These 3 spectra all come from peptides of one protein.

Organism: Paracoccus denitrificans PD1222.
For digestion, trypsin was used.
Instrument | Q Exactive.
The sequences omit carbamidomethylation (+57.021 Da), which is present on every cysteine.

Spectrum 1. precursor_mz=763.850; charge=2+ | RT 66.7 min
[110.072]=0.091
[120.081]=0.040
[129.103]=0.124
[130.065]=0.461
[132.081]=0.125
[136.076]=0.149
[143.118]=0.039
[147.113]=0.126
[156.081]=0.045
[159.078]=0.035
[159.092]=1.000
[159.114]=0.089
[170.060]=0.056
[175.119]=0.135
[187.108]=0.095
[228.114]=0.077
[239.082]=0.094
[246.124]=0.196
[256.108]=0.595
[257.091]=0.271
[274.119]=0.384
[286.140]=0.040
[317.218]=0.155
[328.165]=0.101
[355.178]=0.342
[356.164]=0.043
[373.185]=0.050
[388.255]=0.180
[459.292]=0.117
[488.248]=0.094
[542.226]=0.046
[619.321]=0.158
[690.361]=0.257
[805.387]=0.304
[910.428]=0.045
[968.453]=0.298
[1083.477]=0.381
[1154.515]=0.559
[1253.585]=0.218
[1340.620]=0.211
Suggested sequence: WSVADYDACAAGIK [99%]
Marked peaks: y1 +K = 147.113, y3 +GI = 317.218, y4 +A = 388.255, y5 +A = 459.292, y6 +C = 619.321, y7 +A = 690.361, y8 +D = 805.387, y9 +Y = 968.453, y10 +D = 1083.477, y11 +A = 1154.515, y12 +V = 1253.585, y13 +S = 1340.620, b2 +WS = 274.119, b3 +V = 373.185, y1-H2O = 129.103, b2-H2O = 256.108, b3-H2O = 355.178, a2 = 246.124, int. SV-CO = 159.114, int. SV = 187.108, int. VAD = 286.140, imm(Y) = 136.076, imm(W) = 159.092

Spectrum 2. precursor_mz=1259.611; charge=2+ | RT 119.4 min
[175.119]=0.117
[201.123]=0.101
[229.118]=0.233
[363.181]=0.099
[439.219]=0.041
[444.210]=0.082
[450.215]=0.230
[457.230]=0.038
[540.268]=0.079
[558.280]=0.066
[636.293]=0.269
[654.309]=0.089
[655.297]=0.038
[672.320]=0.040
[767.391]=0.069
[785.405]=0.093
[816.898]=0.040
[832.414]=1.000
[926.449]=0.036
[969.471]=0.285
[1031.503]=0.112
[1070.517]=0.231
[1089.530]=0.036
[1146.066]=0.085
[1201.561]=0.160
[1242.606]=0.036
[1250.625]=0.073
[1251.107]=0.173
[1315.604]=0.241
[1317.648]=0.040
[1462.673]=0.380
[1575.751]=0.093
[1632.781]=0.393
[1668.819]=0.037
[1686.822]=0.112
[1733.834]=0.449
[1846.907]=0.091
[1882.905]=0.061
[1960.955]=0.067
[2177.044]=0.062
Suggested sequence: EVIDTNLTGLFNMTHPVWSGMR [99%]
Marked peaks: y1 +R = 175.119, y3 +GM = 363.181, y4 +S = 450.215, y5 +W = 636.293, y7 +PV = 832.414, y8 +H = 969.471, y9 +T = 1070.517, y10 +M = 1201.561, y11 +N = 1315.604, y12 +F = 1462.673, y13 +L = 1575.751, y14 +G = 1632.781, y14^2+ = 816.898, y15 +T = 1733.834, y16 +L = 1846.907, y17 +N = 1960.955, y18^2+ +T = 1031.503, y19 +D = 2177.044, b2 +EV = 229.118, b4 +ID = 457.230, b5 +T = 558.280, b6 +N = 672.320, b7 +L = 785.405, b15 = 1686.822, b4-H2O = 439.219, b5-H2O = 540.268, b6-H2O = 654.309, b6-NH3 = 655.297, b7-H2O = 767.391, b9-NH3 = 926.449, b15-H2O = 1668.819, a2 = 201.123, parent-NH3^2+ = 1251.107, int. IDTN = 444.210

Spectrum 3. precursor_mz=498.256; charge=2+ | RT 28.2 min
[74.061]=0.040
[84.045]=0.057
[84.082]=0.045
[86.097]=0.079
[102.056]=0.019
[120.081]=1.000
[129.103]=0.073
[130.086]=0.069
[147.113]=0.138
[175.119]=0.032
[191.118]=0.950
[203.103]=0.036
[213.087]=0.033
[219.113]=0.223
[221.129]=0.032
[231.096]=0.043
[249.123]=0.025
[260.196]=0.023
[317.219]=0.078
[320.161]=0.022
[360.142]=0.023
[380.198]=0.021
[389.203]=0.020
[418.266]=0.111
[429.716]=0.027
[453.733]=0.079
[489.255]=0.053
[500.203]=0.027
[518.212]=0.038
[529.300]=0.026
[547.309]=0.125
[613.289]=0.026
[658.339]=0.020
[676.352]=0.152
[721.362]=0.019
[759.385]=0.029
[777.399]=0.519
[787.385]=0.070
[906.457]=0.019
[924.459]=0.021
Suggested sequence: AFTEETGIK [99%]
Marked peaks: y1 +K = 147.113, y2 +I = 260.196, y3 +G = 317.219, y4 +T = 418.266, y5 +E = 547.309, y6 +E = 676.352, y7 +T = 777.399, y7^2+ = 389.203, y8 +F = 924.459, b2 +AF = 219.113, b3 +T = 320.161, y1-H2O = 129.103, y1-NH3 = 130.086, y5-H2O = 529.300, y6-H2O = 658.339, y7-H2O = 759.385, y7-H2O^2+ = 380.198, y8-H2O = 906.457, y8-H2O^2+ = 453.733, a2 = 191.118, parent-H2O^2+ = 489.255, int. TE-CO = 203.103, int. TE-H2O = 213.087, int. FT-CO = 221.129, int. TE = 231.096, int. FT = 249.123, int. TEE = 360.142, imm(T) = 74.061, imm(E-H2O) = 84.045, imm(K-NH3) = 84.082, imm(L/I) = 86.097, imm(E) = 102.056, imm(F) = 120.081

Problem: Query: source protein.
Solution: Acetoacetyl-CoA reductase (phaB, P50204).

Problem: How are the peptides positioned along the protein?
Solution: AFTEETGIK (42-50), WSVADYDACAAGIK (54-67), EVIDTNLTGLFNMTHPVWSGMR (101-122).

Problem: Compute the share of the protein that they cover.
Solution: Of the 242 residues in the protein, the peptides cover 45, or 19%.